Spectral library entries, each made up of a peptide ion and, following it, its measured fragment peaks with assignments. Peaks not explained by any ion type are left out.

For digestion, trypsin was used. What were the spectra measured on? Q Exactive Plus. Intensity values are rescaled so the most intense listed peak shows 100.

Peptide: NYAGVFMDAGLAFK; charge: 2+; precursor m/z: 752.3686
1226.62:48 (y12)
1155.58:41 (y11)
1098.55:10 (y10)
999.49:61 (y9)
852.42:23 (y8)
721.39:14 (y7)
703.38:3 (y7-18)
635.28:3 (b6-17)
606.36:32 (y6)
535.32:19 (y5)
505.23:4 (b5)
488.21:3 (b5-17)
478.30:5 (y4)
406.17:20 (b4)
389.14:8 (b4-17)
365.22:21 (y3)
357.17:5 (int(DAGL))
349.15:34 (b3)
332.12:13 (b3-17)
331.14:5 (b3-18)
313.18:4 (int(AGLA))
304.16:3 (int(GVF))
294.18:12 (y2)
292.13:10 (int(YAG))
278.11:55 (b2)
261.09:20 (b2-17)
250.12:100 (a2)
242.15:9 (int(AGL))
235.11:3 (int(YA))
228.13:4 (int(AGV))
147.11:12 (y1)
136.08:62 (imm(Y))
130.09:5 (y1-17)
129.10:18 (y1-18)
120.08:22 (imm(F))
Probability correct: 99%

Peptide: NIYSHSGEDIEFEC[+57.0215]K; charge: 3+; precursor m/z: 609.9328
1213.50:25 (y10)
1126.47:13 (y9)
1003.41:12 (b9)
986.38:3 (b9-17)
940.41:8 (y7)
825.38:14 (y6)
712.29:33 (y5)
694.28:16 (y5-18)
675.78:5 (y11^2)
666.78:3 (y11-18^2)
583.25:38 (y4)
475.19:3 (int(YSHS))
436.18:15 (y3)
418.18:13 (y3-18)
307.14:60 (y2)
290.11:3 (y2-17)
290.08:2 (int(EC[+57.0215]))
289.13:9 (y2-18)
277.12:4 (int(EF))
259.11:2 (int(EF-18))
249.12:4 (int(EF-28))
229.12:2 (int(DI))
228.13:12 (b2)
225.10:18 (int(SH))
201.12:10 (int(DI-28))
200.14:100 (a2)
147.11:15 (y1)
136.08:21 (imm(Y))
133.04:7 (imm(C(cam)))
130.09:9 (y1-17)
129.10:23 (y1-18)
Probability correct: 99%

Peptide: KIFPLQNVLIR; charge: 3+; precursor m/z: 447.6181
742.45:13 (y6)
725.42:36 (y6-17)
614.39:80 (y5)
599.39:15 (b5)
500.35:36 (y4)
486.31:17 (b4)
401.29:100 (y3)
389.25:37 (b3)
371.24:14 (b3-18)
339.20:9 (int(PLQ))
288.20:41 (y2)
271.18:11 (y2-17)
175.12:58 (y1)
120.08:65 (imm(F))
101.07:43 (imm(Q))
Probability correct: 99%